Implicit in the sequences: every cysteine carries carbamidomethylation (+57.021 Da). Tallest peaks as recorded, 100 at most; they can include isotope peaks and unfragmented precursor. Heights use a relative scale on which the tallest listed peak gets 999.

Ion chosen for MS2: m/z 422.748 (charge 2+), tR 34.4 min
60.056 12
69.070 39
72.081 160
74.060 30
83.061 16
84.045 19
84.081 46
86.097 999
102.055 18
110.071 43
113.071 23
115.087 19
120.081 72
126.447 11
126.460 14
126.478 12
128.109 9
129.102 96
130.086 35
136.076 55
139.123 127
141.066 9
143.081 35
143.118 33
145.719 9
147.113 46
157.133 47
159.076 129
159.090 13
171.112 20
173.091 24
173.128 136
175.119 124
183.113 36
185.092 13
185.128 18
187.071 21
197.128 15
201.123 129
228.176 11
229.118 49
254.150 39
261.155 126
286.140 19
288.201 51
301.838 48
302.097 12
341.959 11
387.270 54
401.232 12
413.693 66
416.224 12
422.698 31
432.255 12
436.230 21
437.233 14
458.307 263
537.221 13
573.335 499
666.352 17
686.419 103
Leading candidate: ASIDAVLR
Est. probability: 99%
Mods: none | Formula: C36H65N11O12 | Share of listed intensity explained: 68% | Backbone bonds with an ion: 6 of 7 | Species: Sordaria macrospora
Peak identities:
y1 175.12
y2 288.20
y3 387.27
y4 458.31
y5 573.34
y6 686.42
b2 159.08
b2-18 141.07
b3-18 254.15
AV-28 internal 143.12
AV internal 171.11
SI-28 internal 173.13
SI-18 internal 183.11
DA internal 187.07
SI internal 201.12
ID internal 229.12
DAV internal 286.14
V immonium 72.08
L/I immonium 86.10

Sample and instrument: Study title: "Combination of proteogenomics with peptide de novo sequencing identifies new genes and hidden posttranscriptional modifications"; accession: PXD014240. The sample was obtained from Sordaria macrospora. Sample conditions: strain: R19027 (wild type); genotype: wild type; genome: PRJNA391581; material: mycelium; time: 7 days; medium: BMM liquid medium; method: trypsin digestion, pH 8. The digestion used trypsin.